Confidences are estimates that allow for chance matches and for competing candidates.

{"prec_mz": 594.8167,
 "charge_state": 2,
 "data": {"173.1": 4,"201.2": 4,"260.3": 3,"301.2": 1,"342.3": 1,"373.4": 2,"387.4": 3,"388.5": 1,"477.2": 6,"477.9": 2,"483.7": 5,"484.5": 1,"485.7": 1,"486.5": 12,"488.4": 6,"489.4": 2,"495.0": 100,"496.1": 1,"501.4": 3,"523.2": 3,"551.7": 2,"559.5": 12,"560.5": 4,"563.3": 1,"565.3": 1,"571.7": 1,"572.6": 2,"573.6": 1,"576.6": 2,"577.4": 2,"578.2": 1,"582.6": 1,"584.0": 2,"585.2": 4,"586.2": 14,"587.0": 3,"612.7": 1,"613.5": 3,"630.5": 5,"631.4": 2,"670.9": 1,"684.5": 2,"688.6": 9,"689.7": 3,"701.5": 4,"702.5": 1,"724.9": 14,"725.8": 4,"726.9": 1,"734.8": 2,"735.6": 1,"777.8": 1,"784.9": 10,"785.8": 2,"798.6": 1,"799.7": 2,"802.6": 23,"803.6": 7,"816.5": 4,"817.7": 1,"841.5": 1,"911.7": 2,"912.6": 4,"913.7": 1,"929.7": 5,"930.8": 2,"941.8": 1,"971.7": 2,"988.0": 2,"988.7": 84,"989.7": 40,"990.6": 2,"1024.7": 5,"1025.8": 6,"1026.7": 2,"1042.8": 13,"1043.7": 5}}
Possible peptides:
* SIWNEADIIK [high]
Modified residues: none
Formula: C54H85N13O17
Theoretical neutral mass: 1187.6186 Da
Error: +0.2 ppm
Matched intensity: 78%
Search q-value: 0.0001
Observed mass: 1187.619 Da
Explained peaks: {"201.2": "b2", "260.3": "y2", "387.4": "b3", "388.5": "b3 M+1", "488.4": "y4", "489.4": "y4 M+1", "495.0": "y8^2+", "501.4": "b4", "551.7": "y9^2+", "559.5": "y5", "560.5": "y5 M+1", "586.2": "p-18^2+", "613.5": "b5-17", "630.5": "b5", "631.4": "b5 M+1", "684.5": "b6-17", "688.6": "y6", "689.7": "y6 M+1", "701.5": "b6", "702.5": "b6 M+1", "802.6": "y7", "803.6": "y7 M+1", "816.5": "b7", "817.7": "b7 M+1", "911.7": "b8-18", "912.6": "b8-17", "913.7": "b8-17 M+1", "929.7": "b8", "930.8": "b8 M+1", "988.7": "y8", "989.7": "y8 M+1", "1024.7": "b9-18", "1025.8": "b9-17", "1026.7": "b9-17 M+1", "1042.8": "b9", "1043.7": "b9 M+1"}

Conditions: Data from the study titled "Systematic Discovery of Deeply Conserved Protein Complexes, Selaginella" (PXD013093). The sample was prepared from Selaginella moellendorffii. The sample: run type: fraction series; material: green tissue; extract: native protein extract, size exclusion chromatography; fraction: SEC fraction 26. The proteins had been digested by trypsin. Data were collected on Orbitrap Fusion Lumos. Fragment tolerance: 0.5 m/z.